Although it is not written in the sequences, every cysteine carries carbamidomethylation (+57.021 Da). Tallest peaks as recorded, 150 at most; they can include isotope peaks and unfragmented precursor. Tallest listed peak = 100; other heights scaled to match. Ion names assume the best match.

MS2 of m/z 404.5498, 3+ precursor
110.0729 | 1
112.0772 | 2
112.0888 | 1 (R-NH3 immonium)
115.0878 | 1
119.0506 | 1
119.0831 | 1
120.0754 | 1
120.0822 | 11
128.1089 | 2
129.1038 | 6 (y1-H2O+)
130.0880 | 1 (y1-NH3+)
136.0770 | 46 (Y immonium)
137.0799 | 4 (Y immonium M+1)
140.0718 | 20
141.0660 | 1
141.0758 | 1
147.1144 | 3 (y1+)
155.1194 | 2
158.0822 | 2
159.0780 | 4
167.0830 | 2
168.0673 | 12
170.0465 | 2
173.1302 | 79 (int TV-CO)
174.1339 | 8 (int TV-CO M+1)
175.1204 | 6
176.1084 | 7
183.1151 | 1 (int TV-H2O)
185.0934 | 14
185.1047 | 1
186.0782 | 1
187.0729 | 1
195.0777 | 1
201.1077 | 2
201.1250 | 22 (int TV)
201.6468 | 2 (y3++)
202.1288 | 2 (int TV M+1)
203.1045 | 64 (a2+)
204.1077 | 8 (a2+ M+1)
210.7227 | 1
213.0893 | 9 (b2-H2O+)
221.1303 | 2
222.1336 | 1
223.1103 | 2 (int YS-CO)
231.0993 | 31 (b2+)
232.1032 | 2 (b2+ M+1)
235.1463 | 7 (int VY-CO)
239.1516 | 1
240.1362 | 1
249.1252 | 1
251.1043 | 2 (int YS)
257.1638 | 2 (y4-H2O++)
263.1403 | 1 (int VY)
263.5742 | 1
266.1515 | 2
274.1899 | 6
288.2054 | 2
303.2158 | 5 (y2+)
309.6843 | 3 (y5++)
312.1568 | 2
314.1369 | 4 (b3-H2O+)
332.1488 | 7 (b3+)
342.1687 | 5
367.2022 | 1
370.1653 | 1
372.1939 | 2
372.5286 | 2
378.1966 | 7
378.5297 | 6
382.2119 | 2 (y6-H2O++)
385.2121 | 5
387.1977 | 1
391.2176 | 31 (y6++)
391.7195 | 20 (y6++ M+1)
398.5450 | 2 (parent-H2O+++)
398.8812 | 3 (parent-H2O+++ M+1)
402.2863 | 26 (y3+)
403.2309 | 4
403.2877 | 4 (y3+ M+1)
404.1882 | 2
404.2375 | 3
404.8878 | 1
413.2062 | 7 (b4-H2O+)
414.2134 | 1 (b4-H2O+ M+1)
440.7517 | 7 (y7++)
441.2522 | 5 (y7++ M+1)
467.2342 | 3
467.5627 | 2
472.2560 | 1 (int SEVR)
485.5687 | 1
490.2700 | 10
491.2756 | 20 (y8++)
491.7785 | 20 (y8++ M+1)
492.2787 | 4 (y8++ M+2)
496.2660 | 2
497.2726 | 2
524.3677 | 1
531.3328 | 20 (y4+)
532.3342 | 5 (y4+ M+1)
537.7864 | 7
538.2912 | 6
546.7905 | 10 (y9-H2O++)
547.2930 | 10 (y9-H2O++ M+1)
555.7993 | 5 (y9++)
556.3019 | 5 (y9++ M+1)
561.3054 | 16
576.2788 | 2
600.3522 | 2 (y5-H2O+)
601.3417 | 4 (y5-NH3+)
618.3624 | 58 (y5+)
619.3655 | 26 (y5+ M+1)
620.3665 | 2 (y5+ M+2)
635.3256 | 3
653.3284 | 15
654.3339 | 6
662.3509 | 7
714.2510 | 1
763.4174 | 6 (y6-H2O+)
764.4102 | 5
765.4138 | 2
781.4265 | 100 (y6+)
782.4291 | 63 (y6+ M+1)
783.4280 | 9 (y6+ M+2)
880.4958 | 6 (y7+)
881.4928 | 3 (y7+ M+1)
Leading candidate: TETVYSEVRK (99%)
PTMs: none
Precursor mass error: +6.8 ppm
Explained intensity: 77%
Bond coverage: 9 of 9
Measured neutral mass: 1210.628 Da
Order not shown by the fragments: none

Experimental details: Derived from Homo sapiens. MS/MS fragmentation: HCD.